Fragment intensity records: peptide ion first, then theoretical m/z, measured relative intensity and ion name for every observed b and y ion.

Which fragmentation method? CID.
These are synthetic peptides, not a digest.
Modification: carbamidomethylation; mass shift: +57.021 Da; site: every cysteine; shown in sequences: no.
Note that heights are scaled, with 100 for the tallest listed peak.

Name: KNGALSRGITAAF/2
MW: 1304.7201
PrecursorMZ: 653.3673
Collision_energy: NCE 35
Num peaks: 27
237.123 7 y2
243.145 6 b2
371.204 2 b4
392.725 2 b8^2
409.208 5 y4
449.267 8 b9^2
468.269 2 y9^2
484.288 7 b5
499.791 14 b10^2
503.788 4 y10^2
522.292 3 y5
535.309 52 b11^2
570.828 100 b12^2
571.320 50 b6
589.320 4 y12^2
727.421 6 b7
735.415 5 y7
784.442 4 b8
822.447 21 y8
897.526 27 b9
935.531 18 y9
998.574 4 b10
1006.568 5 y10
1063.589 28 y11
1069.611 6 b11
1140.648 5 b12
1177.632 55 y12

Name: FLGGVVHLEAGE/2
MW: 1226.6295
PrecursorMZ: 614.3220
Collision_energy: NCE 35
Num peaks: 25
205.082 9 y2
261.160 16 b2
276.119 13 y3
318.181 3 b3
375.203 2 b4
405.162 3 y4
412.245 1 b8^2
455.735 2 y9^2
474.271 11 b5
476.766 3 b9^2
484.246 10 y10^2
512.285 7 b10^2
518.246 7 y5
540.788 18 y11^2
573.340 8 b6
655.305 14 y6
710.398 8 b7
754.373 29 y7
823.482 9 b8
853.441 6 y8
910.463 8 y9
952.525 45 b9
967.484 100 y10
1023.562 29 b10
1080.584 16 b11

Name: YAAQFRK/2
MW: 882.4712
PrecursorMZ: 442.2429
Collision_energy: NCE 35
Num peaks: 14
147.113 4 y1
235.108 46 b2
289.674 2 y4^2
303.214 5 y2
306.145 9 b3
325.193 85 y5^2
360.711 53 y6^2
369.190 3 b6^2
434.203 11 b4
450.282 28 y3
578.341 35 y4
649.378 100 y5
720.415 15 y6
737.373 12 b6